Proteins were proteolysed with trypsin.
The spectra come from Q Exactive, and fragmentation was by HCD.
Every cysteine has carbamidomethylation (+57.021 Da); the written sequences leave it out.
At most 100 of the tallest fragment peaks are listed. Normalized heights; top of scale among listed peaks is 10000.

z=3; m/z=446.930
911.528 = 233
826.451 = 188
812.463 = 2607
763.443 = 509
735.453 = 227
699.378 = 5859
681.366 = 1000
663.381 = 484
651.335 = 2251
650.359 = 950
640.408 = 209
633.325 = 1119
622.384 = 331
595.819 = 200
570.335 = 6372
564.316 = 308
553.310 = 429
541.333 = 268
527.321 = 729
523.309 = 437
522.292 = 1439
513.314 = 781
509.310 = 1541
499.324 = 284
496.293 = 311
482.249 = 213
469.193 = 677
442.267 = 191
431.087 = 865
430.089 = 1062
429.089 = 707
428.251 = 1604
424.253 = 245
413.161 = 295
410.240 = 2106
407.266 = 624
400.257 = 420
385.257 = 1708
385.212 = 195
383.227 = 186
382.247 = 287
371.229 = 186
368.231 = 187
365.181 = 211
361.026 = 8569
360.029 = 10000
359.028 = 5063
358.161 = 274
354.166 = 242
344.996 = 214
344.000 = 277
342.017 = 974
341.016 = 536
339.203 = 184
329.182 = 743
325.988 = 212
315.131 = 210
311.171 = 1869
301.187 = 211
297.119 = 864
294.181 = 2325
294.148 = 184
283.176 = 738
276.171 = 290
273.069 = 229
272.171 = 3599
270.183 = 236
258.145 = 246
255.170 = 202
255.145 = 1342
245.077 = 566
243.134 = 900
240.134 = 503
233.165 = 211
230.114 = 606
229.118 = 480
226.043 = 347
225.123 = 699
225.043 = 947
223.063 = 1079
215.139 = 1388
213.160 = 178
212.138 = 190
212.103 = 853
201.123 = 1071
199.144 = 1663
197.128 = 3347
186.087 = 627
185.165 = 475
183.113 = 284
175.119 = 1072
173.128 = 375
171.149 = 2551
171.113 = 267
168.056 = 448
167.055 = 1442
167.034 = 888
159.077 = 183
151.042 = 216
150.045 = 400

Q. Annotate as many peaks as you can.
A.
mz,ion
171.15,a_2
175.12,y_1
199.14,b_2
212.10,internal AGT-H2O
230.11,internal AGT
240.13,internal GTV-H2O
255.15,y_2-NH3
258.15,internal GTV
270.18,b_3
272.17,y_2
297.12,internal EGQ-H2O
315.13,internal EGQ
329.18,internal VAGT
339.20,internal QIP
368.23,y_3-NH3
371.23,internal GTVL
385.26,y_3
400.26,a_5
410.24,b_5-H2O
428.25,b_5
496.29,y_4-NH3
499.32,a_6
509.31,b_6-H2O
513.31,y_4
527.32,b_6
553.31,y_5-NH3
570.34,y_5
640.41,b_7
681.37,y_6-H2O
699.38,y_6
812.46,y_7
911.53,y_8

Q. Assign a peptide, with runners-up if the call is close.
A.
1) VVAGTVLEGQIPR (high)

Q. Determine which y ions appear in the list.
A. y1, y2, y3, y4, y5, y6, y7 and y8.

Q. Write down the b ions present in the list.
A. b2, b3, b5, b6 and b7.

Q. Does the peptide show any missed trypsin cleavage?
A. Missed sites: 0.

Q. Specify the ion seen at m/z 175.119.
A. m/z: 175.119 | Ion: y_1 | Description: the last residue (R), charge 1+